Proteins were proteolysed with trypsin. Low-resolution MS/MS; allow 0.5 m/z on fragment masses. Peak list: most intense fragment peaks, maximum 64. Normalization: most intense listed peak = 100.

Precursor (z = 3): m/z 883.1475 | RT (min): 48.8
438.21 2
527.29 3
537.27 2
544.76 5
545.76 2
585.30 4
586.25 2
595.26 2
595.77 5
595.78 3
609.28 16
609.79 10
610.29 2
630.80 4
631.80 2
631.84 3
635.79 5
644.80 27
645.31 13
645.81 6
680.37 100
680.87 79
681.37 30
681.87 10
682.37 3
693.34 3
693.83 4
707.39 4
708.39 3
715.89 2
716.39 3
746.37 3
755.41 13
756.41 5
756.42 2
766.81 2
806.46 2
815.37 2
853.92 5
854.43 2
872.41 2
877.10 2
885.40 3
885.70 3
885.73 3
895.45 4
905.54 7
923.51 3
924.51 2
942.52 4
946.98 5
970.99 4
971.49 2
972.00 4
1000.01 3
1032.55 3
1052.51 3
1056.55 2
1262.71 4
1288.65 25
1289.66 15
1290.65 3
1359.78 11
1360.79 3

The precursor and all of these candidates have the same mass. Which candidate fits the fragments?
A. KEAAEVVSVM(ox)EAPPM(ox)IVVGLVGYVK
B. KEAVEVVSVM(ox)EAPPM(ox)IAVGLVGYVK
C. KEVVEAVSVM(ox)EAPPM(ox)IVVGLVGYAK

Which one? C, KEVVEAVSVM(ox)EAPPM(ox)IVVGLVGYAK.

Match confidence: secure, 99%
Fragment matches: 438.21 (y4) | 537.27 (y5) | 544.76 (b10(2+)) | 585.30 (b5) | 609.28 (b11(2+)) | 644.80 (b12(2+)) | 680.37 (y13(2+)) | 693.34 (b13(2+)) | 707.39 (y7) | 715.89 (y14(2+)) | 755.41 (b7) | 756.41 (b7 isotope) | 806.46 (y8) | 815.37 (b15(2+)) | 853.92 (y16(2+)) | 905.54 (y9) | 923.51 (b9-H2O) | 946.98 (y18(2+)) | 970.99 (b18(2+)) | 1262.71 (y12) | 1288.65 (b12) | 1289.66 (b12 isotope) | 1359.78 (y13) | 1360.79 (y13 isotope)